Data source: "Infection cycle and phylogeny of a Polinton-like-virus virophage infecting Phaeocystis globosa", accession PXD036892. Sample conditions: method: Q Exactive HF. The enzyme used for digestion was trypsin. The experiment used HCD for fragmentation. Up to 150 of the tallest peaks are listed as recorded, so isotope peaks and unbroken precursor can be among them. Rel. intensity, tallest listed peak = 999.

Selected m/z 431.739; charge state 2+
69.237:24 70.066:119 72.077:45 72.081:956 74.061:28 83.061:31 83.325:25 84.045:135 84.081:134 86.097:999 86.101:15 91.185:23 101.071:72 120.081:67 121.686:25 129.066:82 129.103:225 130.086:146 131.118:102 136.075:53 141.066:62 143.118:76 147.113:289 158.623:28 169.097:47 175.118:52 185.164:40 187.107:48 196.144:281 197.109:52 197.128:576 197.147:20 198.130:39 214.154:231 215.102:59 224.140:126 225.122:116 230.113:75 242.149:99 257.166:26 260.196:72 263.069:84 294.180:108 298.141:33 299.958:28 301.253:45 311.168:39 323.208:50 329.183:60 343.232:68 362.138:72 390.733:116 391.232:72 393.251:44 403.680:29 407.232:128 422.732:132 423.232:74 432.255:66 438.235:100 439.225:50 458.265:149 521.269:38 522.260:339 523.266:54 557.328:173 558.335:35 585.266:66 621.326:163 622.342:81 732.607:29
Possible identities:
#1 QLVDM[Oxidation]IK 0.99
Modified residues: oxidation on M5 | Elemental formula: C37H67N9O12S | Backbone bonds with an ion: 5 of 6 | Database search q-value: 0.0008 | Stretches of unproven order: Q1-L2
Assigned peaks: 72.08 Imm-V, 84.05 Imm-Q-NH3, 84.08 Imm-K-NH3, 86.10 Imm-L/I, 101.07 a1, 129.10 y1-H2O, 130.09 y1-NH3, 147.11 y1, 187.11 int. VD-CO, 214.15 a2, 215.10 int. VD, 224.14 b2-H2O, 225.12 b2-NH3, 242.15 b2, 260.20 y2, 263.07 int. DM[Oxidation], 311.17 y5(2+), 323.21 b3-H2O, 343.23 y3-CH4SO, 362.14 int. VDM[Oxidation], 407.23 y3, 422.73 p-H2O(2+), 423.23 p-H2O(2+) M+1, 438.24 b4-H2O, 522.26 y4, 523.27 y4 M+1, 557.33 y5-CH4SO, 558.34 y5-CH4SO M+1, 585.27 b5-H2O, 621.33 y5